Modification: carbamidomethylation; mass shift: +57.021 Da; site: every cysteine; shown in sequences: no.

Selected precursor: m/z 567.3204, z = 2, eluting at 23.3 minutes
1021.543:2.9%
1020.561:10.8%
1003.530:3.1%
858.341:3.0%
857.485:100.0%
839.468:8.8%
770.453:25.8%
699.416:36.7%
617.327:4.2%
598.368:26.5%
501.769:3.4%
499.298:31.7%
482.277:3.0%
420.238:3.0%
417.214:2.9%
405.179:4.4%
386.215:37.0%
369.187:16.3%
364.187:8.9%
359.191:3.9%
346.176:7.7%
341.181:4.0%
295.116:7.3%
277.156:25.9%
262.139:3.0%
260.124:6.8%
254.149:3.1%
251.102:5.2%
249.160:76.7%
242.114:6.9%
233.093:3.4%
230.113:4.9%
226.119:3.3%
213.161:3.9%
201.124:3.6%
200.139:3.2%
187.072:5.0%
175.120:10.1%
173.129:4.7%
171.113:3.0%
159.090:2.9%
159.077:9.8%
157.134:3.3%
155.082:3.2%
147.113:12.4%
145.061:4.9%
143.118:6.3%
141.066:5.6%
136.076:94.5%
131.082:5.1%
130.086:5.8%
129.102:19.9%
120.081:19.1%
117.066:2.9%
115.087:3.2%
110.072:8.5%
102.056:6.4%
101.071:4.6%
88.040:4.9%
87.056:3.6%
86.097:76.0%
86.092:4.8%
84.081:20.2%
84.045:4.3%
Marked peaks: 175.120: y1 | 386.215: y3 | 499.298: y4 | 598.368: y5 | 699.416: y6 | 770.453: y7 | 857.485: y8 | 277.156: b2 | 364.187: b3 | 369.187: y3-NH3 | 482.277: y4-NH3 | 839.468: y8-H2O | 420.238: y8-H2O 2+ | 1003.530: y9-NH3 | 501.769: y9-H2O 2+ | 346.176: b3-H2O | 417.214: b4-H2O | 617.327: b6-H2O | 249.160: a2 | 131.082: internal-SA-CO | 141.066: internal-SA-H2O | 159.077: internal-SA | 173.129: internal-TV-CO | 201.124: internal-TV | 213.161: internal-VI | 233.093: internal-YS-H2O | 242.114: internal-SAT-H2O | 251.102: internal-YS | 260.124: internal-SAT | 359.191: internal-SATV | 86.097: imm(L/I) | 87.056: imm(N) | 136.076: imm(Y)
Candidates:
1. LYSATVIPNR | near certain
Modifications: none; Molecular formula: C51H84N14O15; Theoretical neutral mass: 1132.6241 Da; Bonds covered: 7 of 9; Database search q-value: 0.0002; Protein: DNA-directed RNA polymerase subunit beta (rpoB, B0MHE5); Residues: 195-204; Protein's organism: Anaerostipes caccae; Precursor neutral mass: 1132.626 Da; Order not shown by the fragments: L1-Y2, P8-N9

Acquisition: Species listed for the study: Anaerostipes caccae and Pseudoramibacter alactolyticus. Mid-exponential cell pellets lysed by bead beating in deoxycholate/B-PER, TCA precipitation, reduction/alkylation, trypsin digestion, C18 tip cleanup; label-free nanoLC-MS/MS on Q Exactive, C18, positive mode, Top10 DDA. Recorded for this sample: material: cells; time: mid-exponential phase. enzyme=trypsin. Acquired on Q Exactive with HCD.